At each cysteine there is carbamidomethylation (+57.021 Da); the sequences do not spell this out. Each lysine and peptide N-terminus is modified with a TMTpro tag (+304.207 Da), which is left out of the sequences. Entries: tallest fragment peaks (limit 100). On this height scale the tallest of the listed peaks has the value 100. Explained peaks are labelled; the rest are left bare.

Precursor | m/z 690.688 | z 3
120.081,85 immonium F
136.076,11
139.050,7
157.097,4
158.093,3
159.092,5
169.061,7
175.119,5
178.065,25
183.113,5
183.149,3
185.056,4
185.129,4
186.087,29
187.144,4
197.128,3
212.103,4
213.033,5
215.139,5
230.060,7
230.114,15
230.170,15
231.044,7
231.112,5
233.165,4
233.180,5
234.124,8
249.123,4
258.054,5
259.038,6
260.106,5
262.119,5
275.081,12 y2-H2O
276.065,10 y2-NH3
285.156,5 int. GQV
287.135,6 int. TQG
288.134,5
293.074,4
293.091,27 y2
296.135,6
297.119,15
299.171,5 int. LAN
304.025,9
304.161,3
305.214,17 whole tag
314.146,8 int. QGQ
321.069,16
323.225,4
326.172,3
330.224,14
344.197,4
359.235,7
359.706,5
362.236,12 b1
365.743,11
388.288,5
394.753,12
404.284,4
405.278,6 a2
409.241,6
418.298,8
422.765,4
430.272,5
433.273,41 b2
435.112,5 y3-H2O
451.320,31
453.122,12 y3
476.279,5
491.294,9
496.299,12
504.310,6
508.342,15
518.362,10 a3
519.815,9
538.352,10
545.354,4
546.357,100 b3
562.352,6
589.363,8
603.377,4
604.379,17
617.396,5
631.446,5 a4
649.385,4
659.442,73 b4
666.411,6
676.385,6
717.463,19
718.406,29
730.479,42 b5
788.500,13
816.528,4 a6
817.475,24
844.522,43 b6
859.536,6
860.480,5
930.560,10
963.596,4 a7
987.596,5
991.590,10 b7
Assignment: GALLANFLTQGQVCCN, near certain
PTMs: only the fixed ones | Molecular formula: C82[13C]7H145N23[15N]2O27S2 | Theoretical neutral mass: 2069.0359 Da | Matched intensity: 46% | Backbone bonds with an ion: 9 of 15 | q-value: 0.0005 | Protein's organism: Rattus norvegicus | Measured neutral mass: 2069.042 Da

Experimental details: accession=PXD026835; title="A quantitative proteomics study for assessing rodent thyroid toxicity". Sample origin: Rattus norvegicus. Experimental condition: strain: Wistar (RjHan:WI), male; material: liver; fraction: 1. Digestion was done with trypsin. Fragmentation: HCD; instrument: Q Exactive HF.